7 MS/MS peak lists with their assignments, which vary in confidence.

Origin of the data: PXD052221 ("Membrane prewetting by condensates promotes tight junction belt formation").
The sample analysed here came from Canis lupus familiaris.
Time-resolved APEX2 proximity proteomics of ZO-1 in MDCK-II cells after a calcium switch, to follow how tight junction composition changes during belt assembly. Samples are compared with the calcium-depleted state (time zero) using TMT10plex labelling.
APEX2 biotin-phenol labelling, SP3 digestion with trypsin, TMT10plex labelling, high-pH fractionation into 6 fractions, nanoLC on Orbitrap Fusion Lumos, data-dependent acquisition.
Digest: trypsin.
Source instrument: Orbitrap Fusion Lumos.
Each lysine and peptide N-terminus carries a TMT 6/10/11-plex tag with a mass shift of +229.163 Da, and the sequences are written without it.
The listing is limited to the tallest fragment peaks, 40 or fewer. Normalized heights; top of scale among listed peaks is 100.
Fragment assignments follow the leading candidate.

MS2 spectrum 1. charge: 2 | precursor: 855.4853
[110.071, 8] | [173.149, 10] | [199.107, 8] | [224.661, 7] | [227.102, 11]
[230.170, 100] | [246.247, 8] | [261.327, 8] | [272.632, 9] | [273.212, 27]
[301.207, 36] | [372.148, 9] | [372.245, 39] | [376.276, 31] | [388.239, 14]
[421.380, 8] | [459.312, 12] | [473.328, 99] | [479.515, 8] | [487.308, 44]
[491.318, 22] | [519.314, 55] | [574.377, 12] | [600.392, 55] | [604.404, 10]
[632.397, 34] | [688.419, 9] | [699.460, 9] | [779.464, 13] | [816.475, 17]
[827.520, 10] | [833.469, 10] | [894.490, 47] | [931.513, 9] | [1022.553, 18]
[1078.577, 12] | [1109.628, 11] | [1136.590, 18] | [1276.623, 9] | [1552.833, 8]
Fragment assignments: no assignments
Suggested sequence: unassigned

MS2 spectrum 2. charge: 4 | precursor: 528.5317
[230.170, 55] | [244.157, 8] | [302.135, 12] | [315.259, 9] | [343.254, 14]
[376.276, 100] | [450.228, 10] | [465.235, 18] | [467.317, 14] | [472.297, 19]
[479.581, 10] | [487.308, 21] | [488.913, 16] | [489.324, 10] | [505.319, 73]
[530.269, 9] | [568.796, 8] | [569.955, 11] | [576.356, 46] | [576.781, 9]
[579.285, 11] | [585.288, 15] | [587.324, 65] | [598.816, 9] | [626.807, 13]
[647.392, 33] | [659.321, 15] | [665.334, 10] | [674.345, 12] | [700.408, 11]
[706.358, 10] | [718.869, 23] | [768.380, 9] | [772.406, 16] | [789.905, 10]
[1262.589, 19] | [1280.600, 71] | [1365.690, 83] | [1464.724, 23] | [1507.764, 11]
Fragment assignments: no assignments
Suggested sequence: unassigned

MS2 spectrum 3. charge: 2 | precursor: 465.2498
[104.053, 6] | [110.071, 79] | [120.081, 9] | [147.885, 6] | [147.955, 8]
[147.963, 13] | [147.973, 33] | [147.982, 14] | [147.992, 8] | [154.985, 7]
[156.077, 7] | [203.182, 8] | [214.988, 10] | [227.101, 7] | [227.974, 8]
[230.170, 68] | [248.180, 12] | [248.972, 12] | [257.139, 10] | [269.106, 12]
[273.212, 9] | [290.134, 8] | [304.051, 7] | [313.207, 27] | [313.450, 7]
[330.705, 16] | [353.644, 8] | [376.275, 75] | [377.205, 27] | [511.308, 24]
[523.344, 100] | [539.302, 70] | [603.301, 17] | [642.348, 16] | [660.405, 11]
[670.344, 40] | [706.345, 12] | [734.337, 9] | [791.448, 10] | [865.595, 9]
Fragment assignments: no assignments
Suggested sequence: unidentified

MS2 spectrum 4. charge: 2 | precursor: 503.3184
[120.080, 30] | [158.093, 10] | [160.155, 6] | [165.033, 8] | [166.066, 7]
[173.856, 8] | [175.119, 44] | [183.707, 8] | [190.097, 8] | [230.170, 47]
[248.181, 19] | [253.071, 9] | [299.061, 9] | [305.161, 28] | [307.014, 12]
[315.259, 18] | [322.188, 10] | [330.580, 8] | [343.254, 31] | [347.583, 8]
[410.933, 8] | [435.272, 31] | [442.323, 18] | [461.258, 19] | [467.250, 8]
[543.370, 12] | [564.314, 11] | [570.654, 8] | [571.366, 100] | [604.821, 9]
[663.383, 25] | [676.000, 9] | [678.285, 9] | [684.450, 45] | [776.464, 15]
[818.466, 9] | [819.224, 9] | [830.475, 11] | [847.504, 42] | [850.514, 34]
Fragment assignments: no assignments
Suggested sequence: no confident match

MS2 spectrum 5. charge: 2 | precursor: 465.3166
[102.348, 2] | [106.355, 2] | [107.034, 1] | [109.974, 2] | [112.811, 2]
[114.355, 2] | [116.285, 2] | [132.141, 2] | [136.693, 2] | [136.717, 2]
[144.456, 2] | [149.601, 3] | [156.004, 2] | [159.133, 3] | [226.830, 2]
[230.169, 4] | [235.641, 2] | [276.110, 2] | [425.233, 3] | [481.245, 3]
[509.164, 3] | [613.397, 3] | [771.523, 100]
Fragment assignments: no assignments
Suggested sequence: no peptide assigned

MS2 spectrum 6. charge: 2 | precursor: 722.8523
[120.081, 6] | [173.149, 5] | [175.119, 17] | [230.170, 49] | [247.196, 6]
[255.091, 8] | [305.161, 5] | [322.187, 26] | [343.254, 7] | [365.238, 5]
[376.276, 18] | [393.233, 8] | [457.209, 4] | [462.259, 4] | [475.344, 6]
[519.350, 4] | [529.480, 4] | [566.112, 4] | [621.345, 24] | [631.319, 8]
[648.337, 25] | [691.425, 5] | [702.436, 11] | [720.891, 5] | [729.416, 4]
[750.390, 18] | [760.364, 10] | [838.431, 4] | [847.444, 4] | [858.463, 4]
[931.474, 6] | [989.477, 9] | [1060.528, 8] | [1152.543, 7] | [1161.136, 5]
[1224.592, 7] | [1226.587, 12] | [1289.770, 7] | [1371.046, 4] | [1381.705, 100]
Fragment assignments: 175.119: y1 | 322.187: y2 | 393.233: b1 | 621.345: b3 | 750.390: b4 | 847.444: b5 | 305.161: y2-NH3 | 631.319: y5-CH4SO | 760.364: y6-CH4SO | 365.238: a1 | 120.081: imm(F) | 230.170: cleaved tag
Suggested sequence: YLDEPM(ox)EFR
Match probability: 0.90
Precursor mass error: -0.5 ppm
Matched intensity: 38%
Bonds covered: 6 of 8
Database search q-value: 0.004

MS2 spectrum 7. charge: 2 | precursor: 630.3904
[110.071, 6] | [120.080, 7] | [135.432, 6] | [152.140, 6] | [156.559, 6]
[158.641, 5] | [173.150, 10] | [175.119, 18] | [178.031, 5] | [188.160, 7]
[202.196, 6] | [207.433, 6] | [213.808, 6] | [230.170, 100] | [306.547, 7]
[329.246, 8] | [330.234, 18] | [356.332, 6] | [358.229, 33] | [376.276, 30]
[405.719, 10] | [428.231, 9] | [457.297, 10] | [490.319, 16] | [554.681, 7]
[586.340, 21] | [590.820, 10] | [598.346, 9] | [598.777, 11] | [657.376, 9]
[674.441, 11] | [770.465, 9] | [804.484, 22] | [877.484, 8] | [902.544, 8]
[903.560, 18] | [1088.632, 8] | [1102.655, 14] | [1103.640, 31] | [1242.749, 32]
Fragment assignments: 376.276: y1 | 490.319: y2 | 674.441: y4 | 902.544: y6 | 358.229: b1 | 457.297: b2 | 586.340: b3 | 657.376: b4 | 770.465: b5 | 330.234: a1 | 230.170: cleaved tag
Suggested sequence: QVEALNK
Match probability: 0.70
Competing matches: QLDALNK - 0.10
Another sequence also explains some of the peaks.